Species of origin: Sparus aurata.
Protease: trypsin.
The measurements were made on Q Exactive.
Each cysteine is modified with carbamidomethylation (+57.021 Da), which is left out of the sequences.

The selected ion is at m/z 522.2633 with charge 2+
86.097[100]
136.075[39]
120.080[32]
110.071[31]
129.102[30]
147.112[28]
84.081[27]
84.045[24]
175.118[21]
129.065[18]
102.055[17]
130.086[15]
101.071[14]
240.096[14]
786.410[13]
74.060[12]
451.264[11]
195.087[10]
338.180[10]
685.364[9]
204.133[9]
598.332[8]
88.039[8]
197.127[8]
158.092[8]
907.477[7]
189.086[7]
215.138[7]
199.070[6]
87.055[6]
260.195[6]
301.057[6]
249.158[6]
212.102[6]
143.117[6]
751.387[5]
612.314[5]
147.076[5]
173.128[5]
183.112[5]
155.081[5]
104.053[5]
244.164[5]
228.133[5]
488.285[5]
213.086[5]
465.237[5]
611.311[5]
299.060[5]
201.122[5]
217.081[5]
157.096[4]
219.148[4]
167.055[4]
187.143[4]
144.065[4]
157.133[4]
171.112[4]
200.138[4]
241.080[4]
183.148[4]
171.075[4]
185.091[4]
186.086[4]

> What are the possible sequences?
EQTSFLYR
Assignment confidence: 99%

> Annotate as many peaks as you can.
{"175.12": "y1", "338.18": "y2", "451.26": "y3", "598.33": "y4", "685.36": "y5", "786.41": "y6", "158.09": "y1-NH3", "240.10": "b2-H2O", "241.08": "b2-NH3", "102.06": "a1", "171.08": "TS-H2O internal", "189.09": "TS internal", "74.06": "T immonium", "84.05": "E-H2O immonium", "86.10": "L/I immonium", "101.07": "Q immonium", "120.08": "F immonium", "136.08": "Y immonium"}

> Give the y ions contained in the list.
y1, y2, y3, y4, y5 and y6.

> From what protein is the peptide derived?
Potassium channel tetramerization domain containing 17 (kctd17, A0A671UIP0), residues 102 to 109.